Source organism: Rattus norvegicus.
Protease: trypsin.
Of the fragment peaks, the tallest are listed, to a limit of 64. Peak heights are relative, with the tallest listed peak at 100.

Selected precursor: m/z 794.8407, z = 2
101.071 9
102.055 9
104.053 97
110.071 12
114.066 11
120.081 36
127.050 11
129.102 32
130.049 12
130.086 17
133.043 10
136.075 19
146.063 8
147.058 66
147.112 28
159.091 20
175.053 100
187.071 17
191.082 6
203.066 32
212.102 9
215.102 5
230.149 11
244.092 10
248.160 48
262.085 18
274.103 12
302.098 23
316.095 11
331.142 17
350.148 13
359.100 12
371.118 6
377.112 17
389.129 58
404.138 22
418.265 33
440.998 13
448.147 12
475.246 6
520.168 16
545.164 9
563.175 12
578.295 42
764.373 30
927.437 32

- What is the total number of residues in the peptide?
  13 residues in total.

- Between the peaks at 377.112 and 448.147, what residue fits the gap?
  That is a gap of 71.035, so it matches alanine (A) (residue mass 71.037).

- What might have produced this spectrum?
  [Carbamyl]-MSDADVYWC[Carbamidomethyl]GITK
Probability correct: 90%

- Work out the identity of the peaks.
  {"imm. M": 104.05, "y1-H2O": 129.10, "y1-NH3": 130.09, "imm. C(cam)": 133.04, "imm. Y": 136.08, "a1": 147.06, "y1": 147.11, "imm. W": 159.09, "b1": 175.05, "internal DA": 187.07, "internal SD": 203.07, "internal DV": 215.10, "y2-H2O": 230.15, "y2": 248.16, "b2": 262.09, "internal SDA": 274.10, "internal DAD": 302.10, "internal C[Carbamidomethyl]GI": 331.14, "internal YW": 350.15, "b3-H2O": 359.10, "b3": 377.11, "internal SDAD": 389.13, "internal WC[Carbamidomethyl]G": 404.14, "y4": 418.27, "b4": 448.15, "b5-H2O": 545.16, "b5": 563.18, "y5": 578.30, "y6": 764.37, "y7": 927.44}

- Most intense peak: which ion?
  The peak at m/z 175.053 is assigned to b1, which represents the first residue (M), charge 1+.

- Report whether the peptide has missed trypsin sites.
  Zero missed sites.